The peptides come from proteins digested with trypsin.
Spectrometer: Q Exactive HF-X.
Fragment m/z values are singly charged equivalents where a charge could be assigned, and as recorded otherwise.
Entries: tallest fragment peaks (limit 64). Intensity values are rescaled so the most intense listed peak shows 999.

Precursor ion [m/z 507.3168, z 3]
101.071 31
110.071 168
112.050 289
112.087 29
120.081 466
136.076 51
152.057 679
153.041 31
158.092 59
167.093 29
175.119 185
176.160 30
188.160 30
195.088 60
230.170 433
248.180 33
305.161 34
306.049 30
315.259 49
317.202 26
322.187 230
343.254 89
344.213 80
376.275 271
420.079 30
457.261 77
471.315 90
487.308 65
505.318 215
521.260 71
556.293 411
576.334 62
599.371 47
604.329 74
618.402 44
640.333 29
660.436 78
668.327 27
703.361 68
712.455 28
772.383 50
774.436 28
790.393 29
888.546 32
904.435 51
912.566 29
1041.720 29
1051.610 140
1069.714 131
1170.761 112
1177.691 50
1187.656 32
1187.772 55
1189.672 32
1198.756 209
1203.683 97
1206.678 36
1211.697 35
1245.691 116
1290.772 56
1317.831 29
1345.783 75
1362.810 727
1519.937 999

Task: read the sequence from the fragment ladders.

The precursor's neutral mass is 1518.929 Da, given m/z 507.3168 and charge 3+.

y series | from C-terminus | start H2O + H+ (19.018):
y1 175.119: +156.101 = R
y2 322.187: +147.068 = F
y ion 1177.691: +855.504 = an unread stretch
Going from the last y ion to the whole peptide (MH+): 342.24 = L/I with the terminal +229.16

Start at 1.007 (a proton) and follow the b series from the N-terminus:
b1 343.254: +342.247 = L/I with the terminal +229.16
b2 471.315: +128.061 = Q
b3 599.371: +128.056 = Q
b4 712.455: +113.084 = L/I
b5 1069.714: +357.259 = K(+229.16)
b6 1198.756: +129.042 = E
Gap between the last b ion and the whole peptide (MH+, less water): 303.17 = possibly F + R

Peptide: (+229.16)-LQQLK(+229.16)EFR | calculated mass: 1518.929 Da. The masses do not tell L from I, so that choice is not read from the ladders.

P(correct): 0.99
Peak identities:
1519.937  parent
120.081  imm(F)
230.170  cleaved tag
322.187  y2
1198.756  b6
175.119  y1
1069.714  b5
1170.761  a6
471.315  b2
343.254  b1
158.092  y1-NH3
1177.691  y7
315.259  a1
599.371  b3
305.161  y2-NH3
101.071  imm(Q)
1041.720  a5
112.087  imm(R-NH3)
712.455  b4